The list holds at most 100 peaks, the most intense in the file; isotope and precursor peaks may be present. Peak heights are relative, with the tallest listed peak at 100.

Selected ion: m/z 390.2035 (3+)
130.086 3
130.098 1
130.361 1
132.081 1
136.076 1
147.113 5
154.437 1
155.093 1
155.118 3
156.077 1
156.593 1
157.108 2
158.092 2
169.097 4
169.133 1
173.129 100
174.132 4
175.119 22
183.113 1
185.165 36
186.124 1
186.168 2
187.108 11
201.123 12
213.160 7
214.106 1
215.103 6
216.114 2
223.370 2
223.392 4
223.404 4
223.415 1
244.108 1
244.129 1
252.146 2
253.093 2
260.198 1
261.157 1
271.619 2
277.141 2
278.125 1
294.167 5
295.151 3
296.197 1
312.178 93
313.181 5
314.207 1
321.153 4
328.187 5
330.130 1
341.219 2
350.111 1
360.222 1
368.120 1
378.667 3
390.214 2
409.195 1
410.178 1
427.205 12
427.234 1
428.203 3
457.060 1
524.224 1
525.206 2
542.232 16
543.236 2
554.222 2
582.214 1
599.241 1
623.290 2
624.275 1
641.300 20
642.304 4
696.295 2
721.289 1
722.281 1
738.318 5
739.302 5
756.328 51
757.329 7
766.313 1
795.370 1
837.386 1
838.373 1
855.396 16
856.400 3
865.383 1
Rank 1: TVIVDVDDHR (prob. 99%)
Chemical formula: C49H81N15O18 | Error: +0.2 ppm | Intensity explained: 90% | Bonds covered: 8 of 9 | Precursor neutral mass: 1167.589 Da | Stretches of unproven order: T1-V2
Peak identities: 156.59 [y(2)^2] | 157.11 [y(1)-H2O] | 158.09 [y(1)-NH3] | 173.13 [a(2)] | 174.13 [a(2)+i] | 175.12 [y(1)] | 183.11 [b(2)-H2O] | 185.17 [internal VI-CO] | 186.17 [internal VI-CO+i] | 187.11 [internal VD-CO] | 201.12 [b(2)] | 213.16 [internal VI] | 214.11 [y(3)^2] | 215.10 [internal VD] | 253.09 [internal DH] | 271.62 [y(4)^2] | 294.17 [y(2)-H2O] | 295.15 [y(2)-NH3] | 296.20 [b(3)-H2O] | 312.18 [y(2)] | 313.18 [y(2)+i] | 314.21 [b(3)] | 321.15 [y(5)^2] | 328.19 [internal IVD] | 330.13 [internal DVD] | 368.12 [internal DDH] | 378.67 [y(6)^2] | 409.20 [y(3)-H2O] | 410.18 [y(3)-NH3] | 427.21 [y(3)] | 428.20 [y(7)^2] | 524.22 [y(4)-H2O] | 525.21 [y(4)-NH3] | 542.23 [y(4)] | 543.24 [y(4)+i] | 623.29 [y(5)-H2O] | 624.28 [y(5)-NH3] | 641.30 [y(5)] | 642.30 [y(5)+i] | 738.32 [y(6)-H2O] | 739.30 [y(6)-NH3] | 756.33 [y(6)] | 757.33 [y(6)+i] | 837.39 [y(7)-H2O] | 838.37 [y(7)-NH3] | 855.40 [y(7)] | 856.40 [y(7)+i]

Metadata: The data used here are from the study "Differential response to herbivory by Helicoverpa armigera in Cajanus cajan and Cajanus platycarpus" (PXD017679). The sample originates from Cajanus cajan. Experimental condition: material: leaf. Cleaved with trypsin. Tandem mass spectra were obtained on Q Exactive HF.